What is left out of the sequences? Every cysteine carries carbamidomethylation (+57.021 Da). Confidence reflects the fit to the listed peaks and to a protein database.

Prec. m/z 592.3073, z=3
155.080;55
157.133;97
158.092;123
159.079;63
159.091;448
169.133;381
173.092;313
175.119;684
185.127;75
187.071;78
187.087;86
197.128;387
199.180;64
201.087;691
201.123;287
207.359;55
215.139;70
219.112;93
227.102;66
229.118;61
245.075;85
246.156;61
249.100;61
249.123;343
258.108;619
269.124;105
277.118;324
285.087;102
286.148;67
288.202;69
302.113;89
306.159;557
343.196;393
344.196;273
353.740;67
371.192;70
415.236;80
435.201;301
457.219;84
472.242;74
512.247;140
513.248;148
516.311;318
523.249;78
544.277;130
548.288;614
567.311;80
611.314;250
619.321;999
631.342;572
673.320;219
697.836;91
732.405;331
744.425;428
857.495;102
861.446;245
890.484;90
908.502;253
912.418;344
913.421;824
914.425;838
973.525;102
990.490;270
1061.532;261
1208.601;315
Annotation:
ion	m/z
y1 +R	175.119
y2 +M	306.159
y3 +E	435.201
y4 +L	548.288
y5 +A	619.321
y6 +L	732.405
y7 +E	861.446
y8 +E	990.490
y9 +A	1061.532
y10 +F	1208.601
b2 +AE	201.087
b3 +G	258.108
b4 +I	371.192
b6 +PV	567.311
y1-NH3	158.092
a2	173.092
a4	343.196
int(LA-CO)	157.133
int(PV-CO)	169.133
int(LA)	185.127
int(EG)	187.071
int(PV)	197.128
int(FA)	219.112
int(PVF)	344.196
int(PVFA)	415.236
int(PVFAE)	544.277
int(PVFAEE)	673.320
Candidates, best first:
* AEGIPVFAEELALEMR (0.99)
PTMs: none
Monoisotopic mass: 1773.8971 Da
Matched intensity: 54%
Bonds covered: 13 of 15
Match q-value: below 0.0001
From protein: Adenylate/guanylate cyclase (SPOA0207, Q5LL22)
Position in protein: 493-508
Protein's organism: Ruegeria pomeroyi
Neutral mass: 1773.900 Da

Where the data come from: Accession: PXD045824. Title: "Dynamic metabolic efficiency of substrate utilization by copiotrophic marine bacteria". Species listed for the study: Alteromonas macleodii and Ruegeria pomeroyi DSS-3. Conditions of this sample: strain: DSS-3; material: cells; medium: acetate. Protease: trypsin. MS instrument: Orbitrap Fusion.